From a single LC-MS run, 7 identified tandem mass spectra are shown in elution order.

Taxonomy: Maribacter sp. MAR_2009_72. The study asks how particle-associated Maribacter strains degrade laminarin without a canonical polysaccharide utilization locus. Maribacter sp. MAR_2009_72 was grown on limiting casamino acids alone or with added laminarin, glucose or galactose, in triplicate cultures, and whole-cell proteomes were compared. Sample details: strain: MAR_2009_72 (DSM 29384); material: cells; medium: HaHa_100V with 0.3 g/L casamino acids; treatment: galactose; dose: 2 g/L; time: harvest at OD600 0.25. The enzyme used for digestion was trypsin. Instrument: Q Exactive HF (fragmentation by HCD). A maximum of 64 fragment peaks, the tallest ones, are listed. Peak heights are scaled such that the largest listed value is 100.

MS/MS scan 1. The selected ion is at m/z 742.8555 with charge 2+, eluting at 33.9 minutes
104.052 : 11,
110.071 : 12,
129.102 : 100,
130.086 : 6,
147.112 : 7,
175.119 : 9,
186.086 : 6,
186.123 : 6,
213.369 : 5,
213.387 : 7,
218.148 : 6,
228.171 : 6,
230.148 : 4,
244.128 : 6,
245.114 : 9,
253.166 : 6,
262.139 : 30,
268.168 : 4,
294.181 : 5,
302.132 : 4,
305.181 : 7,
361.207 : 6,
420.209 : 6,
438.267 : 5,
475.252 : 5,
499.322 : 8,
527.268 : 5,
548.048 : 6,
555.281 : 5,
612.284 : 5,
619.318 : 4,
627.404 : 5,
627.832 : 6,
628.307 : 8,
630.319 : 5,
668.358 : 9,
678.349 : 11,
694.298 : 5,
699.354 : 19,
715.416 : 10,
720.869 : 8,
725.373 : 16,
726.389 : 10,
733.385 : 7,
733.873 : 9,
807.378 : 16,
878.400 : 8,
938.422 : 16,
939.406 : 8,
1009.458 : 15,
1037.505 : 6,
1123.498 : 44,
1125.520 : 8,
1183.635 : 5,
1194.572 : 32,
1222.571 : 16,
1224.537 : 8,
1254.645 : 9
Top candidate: MNREYLMANVKD selected as M+1
Probability: 99%
Modifications: none
Formula: C62H102N18O20S2
Bonds covered: 6 of 11
Ion assignments: 262.139 is y2, 361.207 is y3, 475.252 is y4, 694.298 is b5, 807.378 is b6, 938.422 is b7, 1009.458 is b8, 1123.498 is b9, 1222.571 is b10, 244.128 is y2-H2O, 245.114 is y2-NH3, 1194.572 is a10, 104.052 is Imm-M

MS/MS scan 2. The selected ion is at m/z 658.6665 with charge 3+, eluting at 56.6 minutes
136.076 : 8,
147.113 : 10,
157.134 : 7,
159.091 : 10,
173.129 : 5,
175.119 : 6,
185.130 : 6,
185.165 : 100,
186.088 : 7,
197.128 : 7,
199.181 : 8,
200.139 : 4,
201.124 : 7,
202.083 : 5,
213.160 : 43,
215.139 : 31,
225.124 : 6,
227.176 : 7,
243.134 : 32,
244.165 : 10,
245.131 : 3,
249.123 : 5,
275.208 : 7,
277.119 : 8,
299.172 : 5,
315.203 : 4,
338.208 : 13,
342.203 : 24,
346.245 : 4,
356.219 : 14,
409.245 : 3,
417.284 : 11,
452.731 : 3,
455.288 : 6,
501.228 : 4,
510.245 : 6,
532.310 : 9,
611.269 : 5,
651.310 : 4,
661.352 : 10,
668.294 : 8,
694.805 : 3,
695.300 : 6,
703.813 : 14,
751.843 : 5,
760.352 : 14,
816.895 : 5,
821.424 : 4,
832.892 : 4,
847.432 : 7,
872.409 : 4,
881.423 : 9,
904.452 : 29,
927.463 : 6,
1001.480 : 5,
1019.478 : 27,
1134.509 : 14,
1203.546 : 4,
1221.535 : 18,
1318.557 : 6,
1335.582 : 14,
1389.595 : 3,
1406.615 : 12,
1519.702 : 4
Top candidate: VIEILANSDN[Deamidated]GWEDAAKK
Probability: 99%
Modifications: deamidation on N10
Formula: C86H136N22O31
Bonds covered: 16 of 17
Ion assignments: 147.113 is y1, 275.208 is y2, 346.245 is y3, 417.284 is y4, 532.310 is y5, 661.352 is y6, 847.432 is y7, 904.452 is y8, 452.731 is y8^2+, 1019.478 is y9, 510.245 is y9^2+, 1134.509 is y10, 1221.535 is y11, 611.269 is y11^2+, 1335.582 is y12, 668.294 is y12^2+, 1406.615 is y13, 703.813 is y13^2+, 1519.702 is y14, 760.352 is y14^2+, 816.895 is y15^2+, 881.423 is y16^2+, 213.160 is b2, 342.203 is b3, 455.288 is b4, 1318.557 is y12-NH3, 1389.595 is y13-NH3, 694.805 is y13-H2O^2+, 695.300 is y13-NH3^2+, 751.843 is y14-NH3^2+, 872.409 is y16-H2O^2+, 185.165 is a2, 157.134 is int(LA-CO), 185.130 is int(LA), 186.088 is int(AN), 199.181 is int(IL-CO), 200.139 is int(AK), 202.083 is int(NS), 215.139 is int(IE-CO), 225.124 is int(IE-H2O), 227.176 is int(IL), 243.134 is int(IE), 299.172 is int(LAN), 338.208 is int(IEI-H2O), 356.219 is int(IEI), 159.091 is Imm-W

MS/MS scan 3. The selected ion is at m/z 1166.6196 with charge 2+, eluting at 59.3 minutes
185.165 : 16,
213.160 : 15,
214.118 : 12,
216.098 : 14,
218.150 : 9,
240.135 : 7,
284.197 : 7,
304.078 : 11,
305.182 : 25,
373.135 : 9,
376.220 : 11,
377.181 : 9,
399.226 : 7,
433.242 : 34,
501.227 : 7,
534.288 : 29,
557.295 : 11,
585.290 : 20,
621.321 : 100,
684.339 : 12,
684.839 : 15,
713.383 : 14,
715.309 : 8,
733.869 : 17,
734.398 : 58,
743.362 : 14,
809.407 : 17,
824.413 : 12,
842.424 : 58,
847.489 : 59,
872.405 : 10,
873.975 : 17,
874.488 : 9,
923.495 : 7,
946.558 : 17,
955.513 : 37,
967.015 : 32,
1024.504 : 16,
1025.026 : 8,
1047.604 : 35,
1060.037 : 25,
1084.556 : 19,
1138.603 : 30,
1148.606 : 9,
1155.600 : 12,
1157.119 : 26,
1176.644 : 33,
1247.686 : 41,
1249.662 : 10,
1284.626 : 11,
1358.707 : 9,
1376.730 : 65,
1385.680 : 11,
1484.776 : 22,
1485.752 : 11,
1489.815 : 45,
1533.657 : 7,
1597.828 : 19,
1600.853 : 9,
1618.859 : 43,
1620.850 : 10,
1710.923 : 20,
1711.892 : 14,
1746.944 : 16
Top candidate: VIADGEKEIEAETVIISTGASAK selected as M+1
Probability: 99%
Modifications: none
Formula: C100H171N25O38
Bonds covered: 19 of 22
Ion assignments: 218.150 is y2, 305.182 is y3, 376.220 is y4, 433.242 is y5, 534.288 is y6, 621.321 is y7, 734.398 is y8, 847.489 is y9, 946.558 is y10, 1047.604 is y11, 1176.644 is y12, 1247.686 is y13, 1376.730 is y14, 1489.815 is y15, 1618.859 is y16, 1746.944 is y17, 873.975 is y17^2+, 967.015 is y19^2+, 1060.037 is y21^2+, 213.160 is b2, 284.197 is b3, 399.226 is b4, 585.290 is b6, 713.383 is b7, 842.424 is b8, 955.513 is b9, 1084.556 is b10, 1155.600 is b11, 1284.626 is b12, 1385.680 is b13, 1597.828 is b15, 1710.923 is b16, 1358.707 is y14-H2O, 1600.853 is y16-H2O, 824.413 is b8-H2O, 684.339 is b13-H2O^2+, 684.839 is b13-NH3^2+, 733.869 is b14-H2O^2+, 185.165 is a2, 557.295 is a6, 1157.119 is precursor-H2O^2+, 216.098 is int(GAS), 373.135 is int(ADGE)

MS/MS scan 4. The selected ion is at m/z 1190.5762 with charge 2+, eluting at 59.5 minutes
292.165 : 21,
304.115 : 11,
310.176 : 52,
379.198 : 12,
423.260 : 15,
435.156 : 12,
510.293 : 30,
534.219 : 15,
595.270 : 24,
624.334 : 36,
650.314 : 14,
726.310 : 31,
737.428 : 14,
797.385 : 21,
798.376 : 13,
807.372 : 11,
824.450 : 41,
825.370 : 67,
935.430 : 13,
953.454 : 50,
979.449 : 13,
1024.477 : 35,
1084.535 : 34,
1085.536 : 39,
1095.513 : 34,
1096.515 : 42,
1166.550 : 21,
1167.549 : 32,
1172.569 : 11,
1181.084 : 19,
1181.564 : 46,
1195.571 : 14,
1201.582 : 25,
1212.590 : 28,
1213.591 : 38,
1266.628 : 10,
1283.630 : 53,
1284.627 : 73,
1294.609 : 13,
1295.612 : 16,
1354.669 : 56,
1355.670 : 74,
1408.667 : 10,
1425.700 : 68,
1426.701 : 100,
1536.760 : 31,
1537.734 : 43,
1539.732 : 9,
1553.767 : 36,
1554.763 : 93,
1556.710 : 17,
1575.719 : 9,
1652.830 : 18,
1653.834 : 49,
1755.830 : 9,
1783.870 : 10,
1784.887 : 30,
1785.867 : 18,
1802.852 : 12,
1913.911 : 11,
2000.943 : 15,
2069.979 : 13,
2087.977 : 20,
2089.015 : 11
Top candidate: KYSSEMVQAAAQMESLNSLYK selected as M+2
Probability: 99%
Modifications: none
Formula: C102H164N26O35S2
Bonds covered: 15 of 20
Ion assignments: 310.176 is y2, 423.260 is y3, 510.293 is y4, 624.334 is y5, 824.450 is y7, 1084.535 is y9, 1212.590 is y10, 1283.630 is y11, 1354.669 is y12, 1425.700 is y13, 1553.767 is y14, 1652.830 is y15, 1783.870 is y16, 292.165 is b2, 379.198 is b3, 595.270 is b5, 726.310 is b6, 1024.477 is b9, 1095.513 is b10, 1166.550 is b11, 1294.609 is b12, 1195.571 is y10-NH3, 1408.667 is y13-NH3, 807.372 is b7-H2O, 935.430 is b8-H2O, 304.115 is int(SSE), 435.156 is int(SSEM), 1085.536 is y9 isotope, 1096.515 is b10 isotope, 1167.549 is b11 isotope, 1213.591 is y10 isotope, 1284.627 is y11 isotope, 1295.612 is b12 isotope, 1355.670 is y12 isotope, 1426.701 is y13 isotope, 1554.763 is y14 isotope, 1653.834 is y15 isotope, 1784.887 is y16 isotope

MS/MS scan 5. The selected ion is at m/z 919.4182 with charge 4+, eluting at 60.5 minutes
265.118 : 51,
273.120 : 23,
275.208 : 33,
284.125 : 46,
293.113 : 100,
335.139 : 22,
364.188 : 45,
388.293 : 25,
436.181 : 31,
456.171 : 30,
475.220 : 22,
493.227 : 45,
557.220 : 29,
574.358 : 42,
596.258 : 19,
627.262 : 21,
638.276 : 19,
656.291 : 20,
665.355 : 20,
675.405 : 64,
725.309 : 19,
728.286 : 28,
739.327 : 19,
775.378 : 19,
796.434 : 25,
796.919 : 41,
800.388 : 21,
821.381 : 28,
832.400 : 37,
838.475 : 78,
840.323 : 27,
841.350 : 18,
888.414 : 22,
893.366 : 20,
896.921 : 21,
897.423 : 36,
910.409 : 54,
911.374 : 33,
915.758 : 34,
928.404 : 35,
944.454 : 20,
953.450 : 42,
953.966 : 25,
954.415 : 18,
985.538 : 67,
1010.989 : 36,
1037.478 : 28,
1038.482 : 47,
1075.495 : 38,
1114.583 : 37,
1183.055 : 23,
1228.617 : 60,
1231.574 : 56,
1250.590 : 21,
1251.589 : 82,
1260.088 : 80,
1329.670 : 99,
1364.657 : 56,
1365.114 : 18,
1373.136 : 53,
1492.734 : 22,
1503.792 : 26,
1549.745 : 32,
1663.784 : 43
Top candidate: SIYEYTGNPEGPSQEDLENGYTNEFYTGEIKK selected as M+2
Probability: 98%
Modifications: none
Formula: C162H234N38O60
Bonds covered: 23 of 31
Ion assignments: 275.208 is y2, 388.293 is y3, 574.358 is y5, 675.405 is y6, 838.475 is y7, 985.538 is y8, 1114.583 is y9, 1228.617 is y10, 1329.670 is y11, 1492.734 is y12, 1549.745 is y13, 775.378 is y13^2+, 1663.784 is y14, 832.400 is y14^2+, 896.921 is y15^2+, 953.450 is y16^2+, 1010.989 is y17^2+, 1075.495 is y18^2+, 1183.055 is y20^2+, 1231.574 is y21^2+, 821.381 is y21^3+, 1260.088 is y22^2+, 1373.136 is y24^2+, 915.758 is y24^3+, 364.188 is b3, 493.227 is b4, 656.291 is b5, 928.404 is b8, 888.414 is y15-NH3^2+, 944.454 is y16-H2O^2+, 1251.589 is y22-NH3^2+, 475.220 is b4-H2O, 638.276 is b5-H2O, 739.327 is b6-H2O, 910.409 is b8-H2O, 911.374 is b8-NH3, 265.118 is int(YT), 273.120 is int(TGN), 284.125 is int(PEG), 293.113 is int(YE), 436.181 is int(YTGN), 557.220 is int(PSQED), 897.423 is y15^2+ isotope

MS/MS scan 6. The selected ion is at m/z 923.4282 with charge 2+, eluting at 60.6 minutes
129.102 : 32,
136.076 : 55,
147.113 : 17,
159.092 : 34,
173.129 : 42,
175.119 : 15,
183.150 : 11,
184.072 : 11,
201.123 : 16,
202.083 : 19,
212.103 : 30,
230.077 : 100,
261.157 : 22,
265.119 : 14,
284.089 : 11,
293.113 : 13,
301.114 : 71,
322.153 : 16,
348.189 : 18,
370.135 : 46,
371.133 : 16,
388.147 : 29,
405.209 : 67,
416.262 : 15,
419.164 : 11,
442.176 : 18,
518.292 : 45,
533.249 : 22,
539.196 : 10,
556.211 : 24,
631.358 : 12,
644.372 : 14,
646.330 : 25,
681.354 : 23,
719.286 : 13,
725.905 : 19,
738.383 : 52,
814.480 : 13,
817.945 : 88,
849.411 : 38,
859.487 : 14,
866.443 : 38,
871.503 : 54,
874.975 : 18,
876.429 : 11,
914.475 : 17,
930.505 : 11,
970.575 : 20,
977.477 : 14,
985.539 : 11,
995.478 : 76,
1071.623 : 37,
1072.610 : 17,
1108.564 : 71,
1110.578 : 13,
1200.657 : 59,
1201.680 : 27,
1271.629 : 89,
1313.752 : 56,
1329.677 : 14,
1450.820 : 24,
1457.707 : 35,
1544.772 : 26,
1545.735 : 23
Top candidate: NDASWYLEQGYLGSNK selected as M+1
Probability: 99%
Modifications: none
Formula: C82H117N21O28
Bonds covered: 14 of 15
Ion assignments: 147.113 is y1, 261.157 is y2, 348.189 is y3, 405.209 is y4, 518.292 is y5, 681.354 is y6, 738.383 is y7, 866.443 is y8, 995.478 is y9, 1108.564 is y10, 1271.629 is y11, 1457.707 is y12, 230.077 is b2, 301.114 is b3, 388.147 is b4, 129.102 is y1-H2O, 849.411 is y8-NH3, 977.477 is y9-H2O, 284.089 is b3-NH3, 370.135 is b4-H2O, 556.211 is b5-H2O, 719.286 is b6-H2O, 202.083 is a2, 136.076 is Imm-Y, 159.092 is Imm-W

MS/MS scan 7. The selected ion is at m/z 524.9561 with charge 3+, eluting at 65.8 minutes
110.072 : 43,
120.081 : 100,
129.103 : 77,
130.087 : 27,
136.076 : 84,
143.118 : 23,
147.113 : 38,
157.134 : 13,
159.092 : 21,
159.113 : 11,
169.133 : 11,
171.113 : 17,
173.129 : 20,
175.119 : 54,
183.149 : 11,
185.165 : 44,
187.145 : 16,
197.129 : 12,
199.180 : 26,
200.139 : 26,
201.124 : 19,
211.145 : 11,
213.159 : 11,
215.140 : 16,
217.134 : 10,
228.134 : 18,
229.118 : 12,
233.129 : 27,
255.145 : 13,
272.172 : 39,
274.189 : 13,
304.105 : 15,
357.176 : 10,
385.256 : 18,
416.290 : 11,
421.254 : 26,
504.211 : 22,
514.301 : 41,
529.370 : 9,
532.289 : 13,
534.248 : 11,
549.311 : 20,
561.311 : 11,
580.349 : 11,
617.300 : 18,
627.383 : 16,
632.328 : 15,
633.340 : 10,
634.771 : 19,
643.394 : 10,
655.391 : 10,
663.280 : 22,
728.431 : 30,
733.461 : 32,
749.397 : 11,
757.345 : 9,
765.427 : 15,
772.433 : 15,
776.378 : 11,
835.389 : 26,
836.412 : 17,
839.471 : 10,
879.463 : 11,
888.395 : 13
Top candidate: M[Oxidation]IQDLVQTIEIPR selected as M+1
Probability: 99%
Modifications: oxidation on M1
Formula: C68H118N18O22S
Bonds covered: 8 of 12
Ion assignments: 175.119 is y1, 272.172 is y2, 385.256 is y3, 514.301 is y4, 627.383 is y5, 728.431 is y6, 504.211 is b4, 617.300 is b5, 255.145 is y2-NH3, 839.471 is y7-NH3, 197.129 is b2-CH4SO, 233.129 is a2, 357.176 is int(IQD)